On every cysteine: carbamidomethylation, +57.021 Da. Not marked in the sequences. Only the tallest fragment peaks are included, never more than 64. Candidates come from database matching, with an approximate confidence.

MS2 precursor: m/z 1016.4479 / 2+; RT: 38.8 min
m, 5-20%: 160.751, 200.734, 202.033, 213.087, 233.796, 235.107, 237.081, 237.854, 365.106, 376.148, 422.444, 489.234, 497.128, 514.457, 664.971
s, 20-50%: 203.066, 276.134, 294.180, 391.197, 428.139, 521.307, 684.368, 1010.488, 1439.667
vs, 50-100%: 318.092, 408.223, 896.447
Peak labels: y2+ (294.18), y3+ (408.22), y4+ (521.31), y5+ (684.37), y7+ (896.45), y8+ (1010.49), y12+ (1439.67), b2+ (203.07), b3+ (318.09), y3-NH3+ (391.20), internal PD (213.09), internal FQ (276.13), internal PDY (376.15), internal PDYL (489.23)
Best hit: SDDFQDSNLNPDYLNFK
ID confidence: high
Mods: none; Chemical formula: C89H126N22O33; Calculated mass: 2030.8858 Da; Bonds covered: 9 of 16; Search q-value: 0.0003; Source protein: Translocation and assembly module TamB C-terminal domain-containing protein (Fjoh_4592, A5FB26); Protein's organism: Flavobacterium johnsoniae

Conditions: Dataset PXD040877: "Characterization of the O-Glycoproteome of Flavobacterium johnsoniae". Sampled organism(s): Flavobacterium johnsoniae UW101. Experimental condition: strain: UW101; material: soluble fraction; extract: SDS-PAGE gel bands, trypsin digest. Protease: trypsin. MS/MS acquired on Orbitrap Fusion Lumos.